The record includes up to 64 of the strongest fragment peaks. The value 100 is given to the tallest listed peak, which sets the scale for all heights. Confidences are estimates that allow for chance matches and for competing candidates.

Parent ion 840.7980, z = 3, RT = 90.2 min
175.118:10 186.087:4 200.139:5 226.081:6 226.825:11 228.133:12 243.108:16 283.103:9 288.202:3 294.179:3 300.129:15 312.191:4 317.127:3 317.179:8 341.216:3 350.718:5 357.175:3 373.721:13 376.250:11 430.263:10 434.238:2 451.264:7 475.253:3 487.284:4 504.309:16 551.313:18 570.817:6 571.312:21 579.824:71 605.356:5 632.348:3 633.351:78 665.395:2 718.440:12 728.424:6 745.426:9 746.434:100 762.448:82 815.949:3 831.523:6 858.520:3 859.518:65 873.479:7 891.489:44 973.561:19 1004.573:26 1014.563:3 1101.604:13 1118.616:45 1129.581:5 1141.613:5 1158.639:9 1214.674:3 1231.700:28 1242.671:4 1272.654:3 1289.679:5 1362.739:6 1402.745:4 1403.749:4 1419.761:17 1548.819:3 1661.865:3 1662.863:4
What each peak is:
* 175.118 = y1
* 186.087 = QG internal
* 200.139 = IN-CO internal
* 228.133 = IN internal
* 243.108 = NQ internal
* 288.202 = y2
* 294.179 = PLT-H2O internal
* 300.129 = NQG internal
* 312.191 = PLT internal
* 317.127 = QGM internal
* 341.216 = LIN internal
* 357.175 = NIE internal
* 376.250 = b1
* 434.238 = y3-NH3
* 451.264 = y3
* 475.253 = PLTY internal
* 487.284 = b2-NH3
* 504.309 = b2
* 605.356 = a3
* 633.351 = b3
* 665.395 = y5
* 718.440 = a4
* 728.424 = b4-H2O
* 745.426 = y6-NH3
* 746.434 = b4
* 762.448 = y6
* 831.523 = a5
* 859.518 = b5
* 873.479 = y7-H2O
* 891.489 = y7
* 973.561 = b6
* 1004.573 = y8
* 1118.616 = y9
* 1141.613 = b8-NH3
* 1158.639 = b8
* 1214.674 = y10-NH3
* 1231.700 = y10
* 1272.654 = b9-NH3
* 1289.679 = b9
* 1362.739 = y11
* 1419.761 = y12
* 1661.865 = y14
* 1662.863 = y14+i
First choice: [+304.2071]-AQELINQGMLNIEPLTYIR
Chance of being right: 0.99
Elemental formula: C106[13C]7H187N27[15N]2O33S; Calculated mass: 2519.3742 Da; Precursor mass error: -0.8 ppm; From protein: PhoH-like ATPase (phoH, Q6MPT0); Position in protein: 339-357; Precursor neutral mass: 2519.372 Da; Order taken from the database: L15-T16

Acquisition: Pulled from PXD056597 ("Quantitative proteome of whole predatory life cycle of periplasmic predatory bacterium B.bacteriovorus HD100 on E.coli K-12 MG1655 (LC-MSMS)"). Sample from Bdellovibrio bacteriovorus HD100. Protease for the digest: trypsin. These spectra were measured on Orbitrap Fusion Lumos.